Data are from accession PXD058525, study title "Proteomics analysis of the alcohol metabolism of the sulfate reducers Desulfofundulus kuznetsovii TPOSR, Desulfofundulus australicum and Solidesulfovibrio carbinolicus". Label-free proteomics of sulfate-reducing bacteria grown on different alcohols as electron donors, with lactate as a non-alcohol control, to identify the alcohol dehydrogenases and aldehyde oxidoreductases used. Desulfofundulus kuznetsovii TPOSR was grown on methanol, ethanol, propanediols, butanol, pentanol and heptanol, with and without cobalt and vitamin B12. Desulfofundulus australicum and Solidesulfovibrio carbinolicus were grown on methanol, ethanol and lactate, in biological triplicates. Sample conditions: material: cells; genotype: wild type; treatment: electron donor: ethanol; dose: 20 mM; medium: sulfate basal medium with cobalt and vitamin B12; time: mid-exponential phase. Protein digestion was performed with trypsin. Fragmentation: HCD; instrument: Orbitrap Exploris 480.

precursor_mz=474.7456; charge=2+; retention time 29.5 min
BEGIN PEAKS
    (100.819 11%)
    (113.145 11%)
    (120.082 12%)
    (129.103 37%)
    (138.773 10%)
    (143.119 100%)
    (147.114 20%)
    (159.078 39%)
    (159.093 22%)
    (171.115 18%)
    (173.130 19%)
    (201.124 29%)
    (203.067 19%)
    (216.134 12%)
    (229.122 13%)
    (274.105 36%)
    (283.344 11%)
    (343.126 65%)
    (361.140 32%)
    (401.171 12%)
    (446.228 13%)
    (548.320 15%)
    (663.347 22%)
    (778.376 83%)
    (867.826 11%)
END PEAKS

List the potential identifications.
GLDDSKWK
Certainty: 99%
Other contenders: none

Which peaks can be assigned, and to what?
129.10 (y1-H2O) | 143.12 (a2) | 147.11 (y1) | 159.09 (imm. W) | 171.12 (b2) | 203.07 (internal DS) | 216.13 (internal SK) | 401.17 (b4) | 446.23 (y7++) | 548.32 (y4) | 663.35 (y5) | 778.38 (y6)

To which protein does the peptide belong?
Adenylyl-sulfate reductase subunit alpha (aprA, A0A4P6HRV0, Solidesulfovibrio carbinolicus), residues 630 to 637.

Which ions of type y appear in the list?
y1, y4, y5, y6 and y7.

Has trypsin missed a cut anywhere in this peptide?
missed=1; after K6.

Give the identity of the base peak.
That peak, m/z 143.119, is a2: the first 2 residues (GL), charge 1+, minus CO.